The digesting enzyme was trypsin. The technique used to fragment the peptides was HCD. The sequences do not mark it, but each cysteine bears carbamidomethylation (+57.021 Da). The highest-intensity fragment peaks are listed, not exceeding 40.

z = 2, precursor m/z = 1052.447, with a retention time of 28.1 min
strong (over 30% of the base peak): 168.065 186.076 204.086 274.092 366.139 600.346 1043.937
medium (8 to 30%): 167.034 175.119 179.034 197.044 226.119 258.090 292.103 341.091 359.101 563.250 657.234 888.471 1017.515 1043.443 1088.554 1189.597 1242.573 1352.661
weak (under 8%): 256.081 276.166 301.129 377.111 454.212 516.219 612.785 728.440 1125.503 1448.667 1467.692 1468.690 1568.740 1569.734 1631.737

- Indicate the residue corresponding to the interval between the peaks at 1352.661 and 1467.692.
  Taking the difference yields 115.031, in agreement with aspartate (D), residue mass 115.027.

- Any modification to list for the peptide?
  Negative.

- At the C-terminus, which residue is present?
  R (arginine).

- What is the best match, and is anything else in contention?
  QSCCTDYTAECKPQVTR
Assignment confidence: 99%

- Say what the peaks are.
  y1+ at 175.12, y2+ at 276.17, y5+ at 600.35, y6+ at 728.44, y7+ at 888.47, y8+ at 1017.52, y9+ at 1088.55, y10+ at 1189.60, y11+ at 1352.66, y12+ at 1467.69, y13+ at 1568.74, b3-NH3+ at 359.10, precursor-H2O++ at 1043.44, precursor-NH3++ at 1043.94, internal CTD at 377.11, y12+ isotope at 1468.69, y13+ isotope at 1569.73

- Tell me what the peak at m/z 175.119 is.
  The peak at m/z 175.119 is assigned to y1+, which represents the last residue (R), charge 1+.

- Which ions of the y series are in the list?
  y1, y2, y5, y6, y7, y8, y9, y10, y11, y12 and y13.